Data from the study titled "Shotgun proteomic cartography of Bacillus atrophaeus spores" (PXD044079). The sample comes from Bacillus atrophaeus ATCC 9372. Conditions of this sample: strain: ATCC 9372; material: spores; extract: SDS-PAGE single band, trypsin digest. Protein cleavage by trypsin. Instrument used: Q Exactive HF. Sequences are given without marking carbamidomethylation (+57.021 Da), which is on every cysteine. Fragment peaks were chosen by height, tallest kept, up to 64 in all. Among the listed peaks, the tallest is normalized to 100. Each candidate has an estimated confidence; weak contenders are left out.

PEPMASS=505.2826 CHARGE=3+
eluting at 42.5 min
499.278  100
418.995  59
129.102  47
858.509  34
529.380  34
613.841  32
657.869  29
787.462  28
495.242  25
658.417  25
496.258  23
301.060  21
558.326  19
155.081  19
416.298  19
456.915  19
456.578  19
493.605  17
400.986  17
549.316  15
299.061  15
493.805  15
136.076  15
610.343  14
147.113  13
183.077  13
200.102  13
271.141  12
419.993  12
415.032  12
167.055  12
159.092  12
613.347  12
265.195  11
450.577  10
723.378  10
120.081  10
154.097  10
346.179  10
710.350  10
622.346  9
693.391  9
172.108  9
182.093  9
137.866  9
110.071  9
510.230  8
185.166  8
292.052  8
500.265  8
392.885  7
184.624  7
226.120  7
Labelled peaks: 147.113 is y(1)+, 416.298 is y(3)+, 529.380 is y(4)+, 265.195 is y(4)++, 658.417 is y(5)+, 787.462 is y(6)+, 858.509 is y(7)+, 493.805 is y(8)++, 558.326 is y(9)++, 622.346 is y(10)++, 657.869 is y(11)++, 693.391 is y(12)++, 200.102 is b(2)+, 271.141 is b(3)+, 129.102 is y(1)-H2O+, 549.316 is y(9)-H2O++, 613.347 is y(10)-H2O++, 613.841 is y(10)-NH3++, 182.093 is b(2)-H2O+, 183.077 is b(2)-NH3+, 510.230 is b(5)-H2O+, 710.350 is b(7)-NH3+, 172.108 is a(2)+, 499.278 is prec-H2O+++
Sequence: QAAQEKAEELLRK, 0.99
Calculated mass: 1512.8260 Da
Error: -0.0 ppm
Explained intensity: 55%
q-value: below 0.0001
Source protein: High affinity arginine ABC transporter (ATP-binding protein) (BATR1942_10290, A0ABM5LYL3)
Observed mass: 1512.826 Da
Residues whose order the peaks leave open: L11-R12